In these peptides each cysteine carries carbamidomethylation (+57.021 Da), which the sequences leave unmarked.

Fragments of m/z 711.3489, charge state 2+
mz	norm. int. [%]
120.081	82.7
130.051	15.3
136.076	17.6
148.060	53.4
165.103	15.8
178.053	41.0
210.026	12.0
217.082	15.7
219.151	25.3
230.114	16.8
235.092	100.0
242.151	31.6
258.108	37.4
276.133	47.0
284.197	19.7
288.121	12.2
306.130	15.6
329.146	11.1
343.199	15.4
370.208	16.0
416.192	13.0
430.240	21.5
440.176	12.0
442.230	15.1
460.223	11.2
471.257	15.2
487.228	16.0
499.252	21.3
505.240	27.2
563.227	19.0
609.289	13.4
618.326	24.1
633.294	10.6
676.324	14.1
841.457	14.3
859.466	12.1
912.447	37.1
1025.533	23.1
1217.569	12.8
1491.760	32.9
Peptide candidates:
1) FQSAAIGALQEASE [secure]
Mods: none
Error: -0.1 ppm
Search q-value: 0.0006
Order not shown by the fragments: F1-Q2, S3-A5, G7-L9, Q10-E11
Peak identities: 148.060 = y1; 235.092 = y2; 306.130 = y3; 563.227 = y5; 276.133 = b2; 505.240 = b5; 618.326 = b6; 859.466 = b9; 130.051 = y1-H2O; 217.082 = y2-H2O; 288.121 = y3-H2O; 416.192 = b4-H2O; 487.228 = b5-H2O; 841.457 = b9-H2O; 230.114 = int SAA; 242.151 = int LQ; 258.108 = int QE; 329.146 = int QEA; 343.199 = int SAAI; 370.208 = int GALQ; 442.230 = int ALQE; 120.081 = imm F

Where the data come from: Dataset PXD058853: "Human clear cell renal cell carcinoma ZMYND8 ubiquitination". The analysed material came from Homo sapiens. Sample conditions: strain: HEK293T; material: cell lysate immunoprecipitate; genotype: overexpression of tagged ZMYND8, ubiquitin and SPOP. The proteins had been digested by trypsin. For these measurements the instrument was LTQ Orbitrap Elite. Where isotope peaks gave a fragment's charge, it was converted to its singly charged m/z.